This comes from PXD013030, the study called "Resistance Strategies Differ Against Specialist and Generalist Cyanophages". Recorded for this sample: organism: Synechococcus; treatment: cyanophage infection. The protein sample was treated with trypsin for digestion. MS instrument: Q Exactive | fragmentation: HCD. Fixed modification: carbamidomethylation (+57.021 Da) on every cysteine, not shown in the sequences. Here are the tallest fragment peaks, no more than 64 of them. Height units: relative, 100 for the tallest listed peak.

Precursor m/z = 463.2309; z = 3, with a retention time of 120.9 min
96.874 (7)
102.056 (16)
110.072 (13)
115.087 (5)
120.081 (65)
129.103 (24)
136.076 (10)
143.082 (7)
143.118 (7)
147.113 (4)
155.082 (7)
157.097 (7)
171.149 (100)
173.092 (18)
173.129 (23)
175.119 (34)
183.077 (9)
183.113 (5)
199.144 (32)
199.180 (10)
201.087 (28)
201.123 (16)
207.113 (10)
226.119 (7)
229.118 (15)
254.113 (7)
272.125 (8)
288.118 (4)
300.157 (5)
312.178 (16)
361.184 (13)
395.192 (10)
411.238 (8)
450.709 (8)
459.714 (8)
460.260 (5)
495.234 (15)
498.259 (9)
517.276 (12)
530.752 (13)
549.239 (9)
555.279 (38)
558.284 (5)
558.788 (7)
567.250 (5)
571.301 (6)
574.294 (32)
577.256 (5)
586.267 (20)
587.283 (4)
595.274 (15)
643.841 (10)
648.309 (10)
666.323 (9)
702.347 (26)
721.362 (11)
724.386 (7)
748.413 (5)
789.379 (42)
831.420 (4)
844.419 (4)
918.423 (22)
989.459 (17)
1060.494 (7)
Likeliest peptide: VVEAAESFGWHR (prob. 99%)
Mods: none
Molecular formula: C63H90N18O18
Monoisotopic mass: 1386.6680 Da
Backbone bonds with an ion: 10 of 11
Precursor neutral mass: 1386.671 Da
Termini: one end was not made by the enzyme
Marked peaks:
96.874 (7) <none>
102.056 (16) <E immonium>
110.072 (13) <H immonium>
115.087 (5) <int(AA-28)>
120.081 (65) <F immonium>
129.103 (24) <none>
136.076 (10) <none>
143.082 (7) <int(AA)>
143.118 (7) <none>
147.113 (4) <none>
155.082 (7) <none>
157.097 (7) <none>
171.149 (100) <a2>
173.092 (18) <int(EA-28)>
173.129 (23) <none>
175.119 (34) <y1>
183.077 (9) <int(EA-18)>
183.113 (5) <none>
199.144 (32) <b2>
199.180 (10) <none>
201.087 (28) <int(EA)>
201.123 (16) <int(VE-28)>
207.113 (10) <none>
226.119 (7) <none>
229.118 (15) <int(VE)>
254.113 (7) <int(EAA-18)>
272.125 (8) <int(EAA)>
288.118 (4) <int(AES)>
300.157 (5) <int(VEA)>
312.178 (16) <y2>
361.184 (13) <none>
395.192 (10) <y6^2>
411.238 (8) <none>
450.709 (8) <y7-18^2>
459.714 (8) <y7^2>
460.260 (5) <none>
495.234 (15) <y8^2>
498.259 (9) <y3>
517.276 (12) <none>
530.752 (13) <y9^2>
549.239 (9) <none>
555.279 (38) <y4>
558.284 (5) <none>
558.788 (7) <none>
567.250 (5) <none>
571.301 (6) <none>
574.294 (32) <none>
577.256 (5) <none>
586.267 (20) <y10-18^2>
587.283 (4) <none>
595.274 (15) <y10^2>
643.841 (10) <none>
648.309 (10) <none>
666.323 (9) <none>
702.347 (26) <y5>
721.362 (11) <none>
724.386 (7) <none>
748.413 (5) <none>
789.379 (42) <y6>
831.420 (4) <none>
844.419 (4) <none>
918.423 (22) <y7>
989.459 (17) <y8>
1060.494 (7) <y9>